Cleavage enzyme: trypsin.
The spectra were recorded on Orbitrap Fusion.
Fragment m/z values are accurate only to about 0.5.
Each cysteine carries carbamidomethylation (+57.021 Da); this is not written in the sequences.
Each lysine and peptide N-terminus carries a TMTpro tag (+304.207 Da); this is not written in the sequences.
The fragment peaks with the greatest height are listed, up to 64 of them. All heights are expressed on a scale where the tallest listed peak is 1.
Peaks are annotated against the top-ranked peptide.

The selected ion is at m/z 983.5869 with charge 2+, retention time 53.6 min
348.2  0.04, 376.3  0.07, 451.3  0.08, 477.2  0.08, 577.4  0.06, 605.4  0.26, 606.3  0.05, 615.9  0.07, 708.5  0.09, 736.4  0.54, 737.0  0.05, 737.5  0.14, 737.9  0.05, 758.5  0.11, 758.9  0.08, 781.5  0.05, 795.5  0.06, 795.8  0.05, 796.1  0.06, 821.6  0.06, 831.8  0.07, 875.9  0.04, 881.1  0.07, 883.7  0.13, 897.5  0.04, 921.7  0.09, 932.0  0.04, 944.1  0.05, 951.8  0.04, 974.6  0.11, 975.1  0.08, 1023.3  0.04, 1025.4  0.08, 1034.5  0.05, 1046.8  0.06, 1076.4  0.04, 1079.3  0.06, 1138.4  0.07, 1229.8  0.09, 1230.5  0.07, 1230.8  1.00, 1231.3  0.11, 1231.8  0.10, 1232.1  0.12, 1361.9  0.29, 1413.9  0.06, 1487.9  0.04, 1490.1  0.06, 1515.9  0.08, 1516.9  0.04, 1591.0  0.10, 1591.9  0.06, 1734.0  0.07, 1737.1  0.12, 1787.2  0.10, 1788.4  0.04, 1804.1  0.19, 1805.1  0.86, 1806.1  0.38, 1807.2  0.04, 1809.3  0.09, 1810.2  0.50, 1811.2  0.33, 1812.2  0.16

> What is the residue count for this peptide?
9 residues long.

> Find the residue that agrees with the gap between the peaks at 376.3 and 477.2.
The distance between the peaks is 100.9, which fits the residue mass of threonine (T), 101.0.

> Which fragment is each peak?
451.3: y1
883.7: y2
1046.8: y3
1230.8: y5
615.9: y5++
1361.9: y6
1591.0: y8
796.1: y8++
376.3: b1
477.2: b2
605.4: b3
736.4: b4
1515.9: b8
758.5: b8++
348.2: a1
577.4: a3
708.5: a4
1487.9: a8
974.6: prec-H2O++
606.3: b3 13C
1516.9: b8 13C
1591.9: y8 13C

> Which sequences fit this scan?
  ATQMPSYKK (prob. 99%)

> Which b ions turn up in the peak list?
b1, b2, b3, b4 and b8.